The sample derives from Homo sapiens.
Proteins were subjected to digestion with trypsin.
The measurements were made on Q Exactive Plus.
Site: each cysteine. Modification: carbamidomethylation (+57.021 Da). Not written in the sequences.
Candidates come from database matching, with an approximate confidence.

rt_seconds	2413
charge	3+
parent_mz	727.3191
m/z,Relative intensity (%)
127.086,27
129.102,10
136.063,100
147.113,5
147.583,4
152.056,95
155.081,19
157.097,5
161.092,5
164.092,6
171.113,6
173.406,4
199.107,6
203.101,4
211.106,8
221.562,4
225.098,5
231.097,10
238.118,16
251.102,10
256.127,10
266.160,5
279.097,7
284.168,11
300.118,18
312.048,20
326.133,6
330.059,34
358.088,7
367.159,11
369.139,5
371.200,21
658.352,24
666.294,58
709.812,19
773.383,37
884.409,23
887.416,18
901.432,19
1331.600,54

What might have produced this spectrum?
GPTEVDYSPSDMQDSSLSHK, 0.99

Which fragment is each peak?
127.09 (a(2)), 129.10 (y(1)-H2O), 147.11 (y(1)), 155.08 (b(2)), 171.11 (internal PT-CO), 199.11 (internal PT), 203.10 (internal TE-CO), 225.10 (internal SH), 231.10 (internal TE), 238.12 (b(3)-H2O), 251.10 (internal YS), 256.13 (b(3)), 266.16 (y(2)-H2O), 279.10 (internal DY), 284.17 (y(2)), 300.12 (internal PSD), 367.16 (b(4)-H2O), 371.20 (y(3)), 658.35 (y(6)), 666.29 (y(12)++), 709.81 (y(13)++), 773.38 (y(7)), 884.41 (y(8)-NH3), 901.43 (y(8)), 1331.60 (y(12))